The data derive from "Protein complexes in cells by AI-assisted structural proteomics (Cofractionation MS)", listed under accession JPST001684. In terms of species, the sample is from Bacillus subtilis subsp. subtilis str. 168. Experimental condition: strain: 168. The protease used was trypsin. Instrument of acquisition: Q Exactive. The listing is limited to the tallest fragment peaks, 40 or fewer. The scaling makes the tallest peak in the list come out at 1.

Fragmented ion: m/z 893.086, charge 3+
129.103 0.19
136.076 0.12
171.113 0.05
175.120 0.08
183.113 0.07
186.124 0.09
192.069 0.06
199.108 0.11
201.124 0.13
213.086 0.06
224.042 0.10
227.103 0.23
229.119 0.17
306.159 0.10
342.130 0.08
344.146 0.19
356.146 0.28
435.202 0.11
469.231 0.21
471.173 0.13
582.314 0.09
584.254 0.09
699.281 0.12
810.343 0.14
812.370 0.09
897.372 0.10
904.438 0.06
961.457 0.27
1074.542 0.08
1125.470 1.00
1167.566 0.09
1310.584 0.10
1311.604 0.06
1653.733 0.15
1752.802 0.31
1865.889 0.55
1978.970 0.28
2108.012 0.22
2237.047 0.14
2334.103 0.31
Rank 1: LDDPEEIIVNTQGKPMSPYDEMR (prob. 0.99)
Formula: C114H181N29O41S2 | Calculated monoisotopic mass: 2676.2411 Da | Explained intensity: 85% | Backbone bonds with an ion: 15 of 22 | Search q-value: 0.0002 | From protein: 2,3-dihydroxybenzoate-AMP ligase (dhbE, P40871) | Protein positions: 342-364 | Stretches of unproven order: L1-D2, N10-Q12, G13-K14, P15-M16, P18-D20
Identified fragments: imm. Y at 136.076; y1 at 175.120; int(GK) at 186.124; int(PE-CO) at 199.108; a2 at 201.124; int(DP) at 213.086; int(PE) at 227.103; b2 at 229.119; y2 at 306.159; int(DPE) at 342.130; b3 at 344.146; int(PEE) at 356.146; y3 at 435.202; int(PEEI) at 469.231; int(DPEE) at 471.173; int(PEEII) at 582.314; b6 at 699.281; y6 at 810.343; b7 at 812.370; y7 at 897.372; y9 at 1125.470; y20++ at 1167.566; y11 at 1310.584; y14 at 1653.733; y15 at 1752.802; y16 at 1865.889; y17 at 1978.970; y18 at 2108.012; y19 at 2237.047; y20 at 2334.103